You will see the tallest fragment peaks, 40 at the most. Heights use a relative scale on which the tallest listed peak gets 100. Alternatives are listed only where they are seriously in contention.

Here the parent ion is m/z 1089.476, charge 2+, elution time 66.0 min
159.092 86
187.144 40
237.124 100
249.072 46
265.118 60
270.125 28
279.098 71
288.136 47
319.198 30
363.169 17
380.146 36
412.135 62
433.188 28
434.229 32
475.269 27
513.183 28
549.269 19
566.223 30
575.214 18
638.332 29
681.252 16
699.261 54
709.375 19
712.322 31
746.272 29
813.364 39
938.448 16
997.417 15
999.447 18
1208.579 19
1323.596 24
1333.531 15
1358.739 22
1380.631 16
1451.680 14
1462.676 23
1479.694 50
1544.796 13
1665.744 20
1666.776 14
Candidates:
- AFKQYANDNGVDGVWTYDD (confidence 99%)
Modifications: none
Formula: C97H132N24O34
Matched intensity: 71%
Bonds covered: 11 of 18
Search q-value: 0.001
Source protein: Immunoglobulin G-binding protein G (spg, P06654)
Residues: 325-343
Taxon: Streptococcus sp.
Observed mass: 2176.937 Da
Cleavage: one end was not made by the enzyme
Stretches of unproven order: A1-Q4, N7-D8, N9-V11
Labelled peaks: {"internal TY-CO": 237.12, "immonium W": 159.09, "internal YD": 279.10, "y3": 412.14, "internal TY": 265.12, "y5": 699.26, "b14": 1479.69, "internal WT": 288.14, "y2": 249.07, "internal TYD": 380.15, "internal WTYD": 566.22, "b5": 638.33, "y4": 513.18, "internal WT-H2O": 270.13, "b4": 475.27, "b12": 1323.60, "b14-NH3": 1462.68, "b15": 1665.74, "b6": 709.38, "b11": 1208.58, "internal QYA": 363.17, "b13": 1380.63, "y5-H2O": 681.25, "b8": 938.45}

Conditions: Species sampled: Plasmodium falciparum 3D7. Conditions of this sample: strain: 3D7. For digestion, trypsin was used. Fragmentation was carried out by HCD, with Q Exactive HF-X as the instrument.